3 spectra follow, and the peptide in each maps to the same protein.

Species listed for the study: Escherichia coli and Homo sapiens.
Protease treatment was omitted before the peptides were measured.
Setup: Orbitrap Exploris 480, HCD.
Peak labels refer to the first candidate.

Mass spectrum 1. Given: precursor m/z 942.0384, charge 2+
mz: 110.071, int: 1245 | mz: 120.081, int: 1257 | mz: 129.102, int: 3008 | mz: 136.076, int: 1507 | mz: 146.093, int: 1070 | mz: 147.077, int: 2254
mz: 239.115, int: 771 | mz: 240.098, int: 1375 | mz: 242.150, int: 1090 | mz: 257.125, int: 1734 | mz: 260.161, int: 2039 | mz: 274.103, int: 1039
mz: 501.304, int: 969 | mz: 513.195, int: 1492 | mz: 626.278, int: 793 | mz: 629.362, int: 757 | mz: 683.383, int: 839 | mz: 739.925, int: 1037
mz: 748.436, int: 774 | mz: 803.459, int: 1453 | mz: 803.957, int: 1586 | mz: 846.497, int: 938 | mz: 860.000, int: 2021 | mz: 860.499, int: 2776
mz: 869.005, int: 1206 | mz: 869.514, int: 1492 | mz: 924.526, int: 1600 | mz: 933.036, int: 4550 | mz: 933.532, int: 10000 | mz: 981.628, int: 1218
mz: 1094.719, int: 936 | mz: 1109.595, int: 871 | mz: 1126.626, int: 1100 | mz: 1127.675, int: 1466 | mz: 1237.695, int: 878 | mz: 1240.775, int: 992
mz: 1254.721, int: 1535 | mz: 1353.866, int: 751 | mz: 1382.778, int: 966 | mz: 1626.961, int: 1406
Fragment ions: 147.08 -> y1 +Q; 260.16 -> y2 +L; 501.30 -> y5 +IGA; 629.36 -> y6 +Q; 1240.78 -> y11; 1353.87 -> y12 +L; 1626.96 -> y15 +SGE; 257.13 -> b2 +QQ; 1126.63 -> b10; 1254.72 -> b11 +K; 1382.78 -> b12 +Q; 748.44 -> b13(2+) +I; 869.01 -> b16(2+) +GAL; 242.15 -> y2-H2O; 239.12 -> b2-H2O; 240.10 -> b2-NH3; 513.20 -> b5-NH3; 626.28 -> b6-NH3; 1109.60 -> b10-NH3; 1237.70 -> b11-NH3; 683.38 -> b12-NH3(2+); 739.93 -> b13-NH3(2+); 803.46 -> b15-H2O(2+); 803.96 -> b15-NH3(2+); 860.00 -> b16-H2O(2+); 860.50 -> b16-NH3(2+); 933.04 -> precursor-H2O(2+); 933.53 -> precursor-NH3(2+); 274.10 -> SGE internal; 869.51 -> b16(2+) M+1
Plausible peptides:
1. QQSGELLTRLKQIGALQ (99%)

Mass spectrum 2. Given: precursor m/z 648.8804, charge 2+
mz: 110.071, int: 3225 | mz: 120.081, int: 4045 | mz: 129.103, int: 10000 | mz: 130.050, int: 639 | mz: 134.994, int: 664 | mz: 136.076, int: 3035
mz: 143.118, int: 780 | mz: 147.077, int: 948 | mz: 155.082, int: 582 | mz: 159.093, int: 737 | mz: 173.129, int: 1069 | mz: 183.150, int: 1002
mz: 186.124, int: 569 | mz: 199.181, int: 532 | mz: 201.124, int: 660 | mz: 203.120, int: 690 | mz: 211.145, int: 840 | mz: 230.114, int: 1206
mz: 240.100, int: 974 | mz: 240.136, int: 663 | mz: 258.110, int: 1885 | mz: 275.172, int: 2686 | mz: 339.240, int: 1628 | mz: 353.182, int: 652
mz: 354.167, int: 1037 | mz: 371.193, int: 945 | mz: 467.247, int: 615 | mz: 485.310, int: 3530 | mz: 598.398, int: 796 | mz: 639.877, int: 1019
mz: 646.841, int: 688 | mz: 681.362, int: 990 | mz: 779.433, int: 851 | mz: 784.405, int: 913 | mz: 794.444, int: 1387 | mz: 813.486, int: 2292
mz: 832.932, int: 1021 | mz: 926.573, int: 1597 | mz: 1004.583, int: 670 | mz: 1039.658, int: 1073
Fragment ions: 147.08 -> y1 +Q; 275.17 -> y2 +K; 485.31 -> y4 +PI; 598.40 -> y5 +L; 813.49 -> y7 +SQ; 926.57 -> y8 +L; 1039.66 -> y9 +I; 258.11 -> b2 +QE; 371.19 -> b3 +I; 130.05 -> y1-NH3; 240.10 -> b2-H2O; 353.18 -> b3-H2O; 354.17 -> b3-NH3; 467.25 -> b4-NH3; 681.36 -> b6-H2O; 794.44 -> b7-H2O; 1004.58 -> b9-H2O; 230.11 -> a2; 639.88 -> precursor-H2O(2+); 173.13 -> LS-CO internal; 183.15 -> LP-CO internal; 201.12 -> LS internal; 211.15 -> LP internal; 339.24 -> PIK internal
Plausible peptides:
1. QEILSQLPIKQ (99%)

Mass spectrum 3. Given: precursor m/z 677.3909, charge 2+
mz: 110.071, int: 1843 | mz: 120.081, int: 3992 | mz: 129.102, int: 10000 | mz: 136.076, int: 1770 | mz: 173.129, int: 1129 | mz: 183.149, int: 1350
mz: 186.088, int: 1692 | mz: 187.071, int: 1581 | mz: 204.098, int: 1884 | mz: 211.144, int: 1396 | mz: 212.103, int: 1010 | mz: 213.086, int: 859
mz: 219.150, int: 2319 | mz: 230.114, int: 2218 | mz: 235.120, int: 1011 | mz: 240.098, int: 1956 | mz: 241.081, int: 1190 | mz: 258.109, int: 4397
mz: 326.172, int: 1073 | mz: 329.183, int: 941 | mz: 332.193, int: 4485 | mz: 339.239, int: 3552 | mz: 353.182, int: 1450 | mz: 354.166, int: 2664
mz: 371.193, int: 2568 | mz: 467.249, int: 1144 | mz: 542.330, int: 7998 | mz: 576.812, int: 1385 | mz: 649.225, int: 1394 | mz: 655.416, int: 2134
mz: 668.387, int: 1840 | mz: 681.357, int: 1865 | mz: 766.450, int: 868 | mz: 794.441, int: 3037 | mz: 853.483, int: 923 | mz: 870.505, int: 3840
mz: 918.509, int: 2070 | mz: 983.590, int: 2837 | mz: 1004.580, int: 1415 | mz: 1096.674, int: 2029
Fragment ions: 204.10 -> y2 +QG; 332.19 -> y3 +K; 542.33 -> y5 +PI; 655.42 -> y6 +L; 870.51 -> y8 +SQ; 983.59 -> y9 +L; 1096.67 -> y10 +I; 258.11 -> b2 +QE; 371.19 -> b3 +I; 186.09 -> y2-H2O; 187.07 -> y2-NH3; 766.45 -> y7-NH3; 853.48 -> y8-NH3; 240.10 -> b2-H2O; 241.08 -> b2-NH3; 353.18 -> b3-H2O; 354.17 -> b3-NH3; 467.25 -> b4-NH3; 681.36 -> b6-H2O; 794.44 -> b7-H2O; 1004.58 -> b9-H2O; 230.11 -> a2; 668.39 -> precursor-H2O(2+); 183.15 -> LP-CO internal; 211.14 -> LP internal; 329.18 -> LSQ internal; 339.24 -> PIK internal
Plausible peptides:
1. QEILSQLPIKQG (99%)

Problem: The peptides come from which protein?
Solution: Glutaredoxin-1 (GLRX, P35754, Homo sapiens).

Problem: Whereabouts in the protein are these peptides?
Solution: QEILSQLPIKQ (30-40), QEILSQLPIKQG (30-41), QQSGELLTRLKQIGALQ (90-106).

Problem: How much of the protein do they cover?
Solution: The peptides cover 29 of the 106 residues, i.e. 27%.